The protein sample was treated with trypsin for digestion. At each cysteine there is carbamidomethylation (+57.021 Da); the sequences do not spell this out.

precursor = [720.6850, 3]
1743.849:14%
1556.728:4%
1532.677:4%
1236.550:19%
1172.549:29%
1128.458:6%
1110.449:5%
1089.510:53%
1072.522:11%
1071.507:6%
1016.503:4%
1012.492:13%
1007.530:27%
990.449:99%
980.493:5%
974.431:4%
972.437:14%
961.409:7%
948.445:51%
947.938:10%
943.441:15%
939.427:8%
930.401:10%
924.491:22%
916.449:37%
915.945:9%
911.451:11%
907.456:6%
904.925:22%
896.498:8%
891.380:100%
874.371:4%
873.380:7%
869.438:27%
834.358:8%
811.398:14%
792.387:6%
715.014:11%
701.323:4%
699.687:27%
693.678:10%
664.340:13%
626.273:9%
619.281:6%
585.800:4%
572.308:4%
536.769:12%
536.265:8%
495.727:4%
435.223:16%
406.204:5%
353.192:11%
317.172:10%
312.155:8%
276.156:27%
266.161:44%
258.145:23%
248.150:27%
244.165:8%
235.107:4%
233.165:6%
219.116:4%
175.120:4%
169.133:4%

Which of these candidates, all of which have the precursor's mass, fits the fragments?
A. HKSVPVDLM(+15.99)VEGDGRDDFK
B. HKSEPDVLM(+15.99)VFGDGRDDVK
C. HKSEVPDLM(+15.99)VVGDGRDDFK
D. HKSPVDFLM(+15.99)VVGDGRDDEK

The peptide is HKSPVDFLM(+15.99)VVGDGRDDEK (D).

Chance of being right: 0.99
Explained peaks: 276.156 [y(2)], 834.358 [y(7)], 891.380 [y(8)], 990.449 [y(9)], 495.727 [y(9)²⁺], 1089.510 [y(10)], 1236.550 [y(11)], 947.938 [y(17)²⁺], 266.161 [b(2)], 353.192 [b(3)], 664.340 [b(6)], 811.398 [b(7)], 406.204 [b(7)²⁺], 924.491 [b(8)], 536.265 [b(9)²⁺], 585.800 [b(10)²⁺], 258.145 [y(2)-H2O], 701.323 [y(6)-H2O], 873.380 [y(8)-H2O], 972.437 [y(9)-H2O], 1071.507 [y(10)-H2O], 1172.549 [y(11)-CH4SO], 1743.849 [y(16)-CH4SO], 915.945 [y(17)-CH4SO²⁺], 939.427 [y(17)-NH3²⁺], 248.150 [b(2)-H2O], 907.456 [b(8)-NH3], 1007.530 [b(9)-CH4SO], 896.498 [a(8)], 715.014 [precursor-NH3³⁺], 312.155 [internal PVD], 572.308 [internal PVDFL]